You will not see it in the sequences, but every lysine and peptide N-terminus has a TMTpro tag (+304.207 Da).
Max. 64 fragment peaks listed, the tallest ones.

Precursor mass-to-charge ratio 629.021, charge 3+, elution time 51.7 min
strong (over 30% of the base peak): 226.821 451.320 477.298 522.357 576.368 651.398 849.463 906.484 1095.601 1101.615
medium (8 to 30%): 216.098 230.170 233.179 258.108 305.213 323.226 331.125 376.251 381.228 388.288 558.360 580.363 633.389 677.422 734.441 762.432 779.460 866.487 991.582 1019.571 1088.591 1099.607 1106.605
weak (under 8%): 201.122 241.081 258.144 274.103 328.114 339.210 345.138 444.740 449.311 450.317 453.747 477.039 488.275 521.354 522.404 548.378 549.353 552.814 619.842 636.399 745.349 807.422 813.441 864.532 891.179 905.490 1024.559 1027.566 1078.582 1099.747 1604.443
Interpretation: ATVTGDGLSQEAK
Confidence: almost certain
Monoisotopic mass: 1884.0450 Da; Share of listed intensity explained: 65%; Bond coverage: 12 of 12; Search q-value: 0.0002; Residues the ladder does not order: none
Fragment ions: 201.122: int. TV | 216.098: int. SQ | 258.108: int. QE | 258.144: int. VTG | 274.103: int. TGD | 305.213: whole tag | 331.125: int. TGDG | 345.138: int. SQE | 376.251: b1 | 381.228: y4-H2O²⁺ | 449.311: a2 | 451.320: y1 | 477.298: b2 | 522.357: y2 | 548.378: a3 | 558.360: b3-H2O | 576.368: b3 | 633.389: y3-H2O | 651.398: y3 | 677.422: b4 | 734.441: b5 | 762.432: y4-NH3 | 779.460: y4 | 849.463: b6 | 866.487: y5 | 906.484: b7 | 1019.571: b8 | 1088.591: b9-H2O | 1106.605: b9

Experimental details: Proteolysis was carried out with trypsin. The mass spectrometer used for acquisition was Orbitrap Fusion Lumos.